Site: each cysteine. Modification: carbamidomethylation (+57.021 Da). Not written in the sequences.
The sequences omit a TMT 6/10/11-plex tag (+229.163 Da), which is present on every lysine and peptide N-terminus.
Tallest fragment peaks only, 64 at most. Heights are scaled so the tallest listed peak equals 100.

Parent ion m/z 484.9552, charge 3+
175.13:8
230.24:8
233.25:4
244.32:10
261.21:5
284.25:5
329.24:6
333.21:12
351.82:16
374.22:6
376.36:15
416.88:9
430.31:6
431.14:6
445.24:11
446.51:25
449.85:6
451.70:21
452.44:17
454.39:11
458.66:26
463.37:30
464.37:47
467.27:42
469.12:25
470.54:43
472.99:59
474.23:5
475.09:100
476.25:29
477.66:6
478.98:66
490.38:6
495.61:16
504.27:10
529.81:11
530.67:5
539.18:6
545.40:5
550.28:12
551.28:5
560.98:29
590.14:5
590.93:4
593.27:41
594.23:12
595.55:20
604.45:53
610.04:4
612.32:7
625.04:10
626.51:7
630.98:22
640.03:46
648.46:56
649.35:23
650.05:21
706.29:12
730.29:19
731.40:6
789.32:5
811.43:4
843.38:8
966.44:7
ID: TRPYIFLSAR, 99%
PTMs: only the fixed ones; Molecular formula: C65[13C]4H110N17[15N]O16; Calculated monoisotopic mass: 1451.8452 Da; Error: -1.0 ppm; Intensity explained: 32%; Measured neutral mass: 1451.844 Da
Peak assignments: 175.13 (y1 +R), 333.21 (y3 +SA), 446.51 (y4 +L), 593.27 (y5 +F), 706.29 (y6 +I), 966.44 (y8 +PY), 244.32 (b2(2+) +TR), 374.22 (b4(2+) +PY), 504.27 (b6(2+) +IF), 560.98 (b7(2+) +L), 604.45 (b8(2+) +S), 640.03 (b9(2+) +A), 595.55 (b8-H2O(2+)), 630.98 (b9-H2O(2+)), 478.98 (parent-H2O(3+)), 594.23 (y5+i)

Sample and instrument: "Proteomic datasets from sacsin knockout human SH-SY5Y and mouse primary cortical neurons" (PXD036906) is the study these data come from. Taxonomy: Mus musculus. Digestion: trypsin. Fragmentation | CID. Low-resolution MS/MS; allow 0.5 m/z on fragment masses.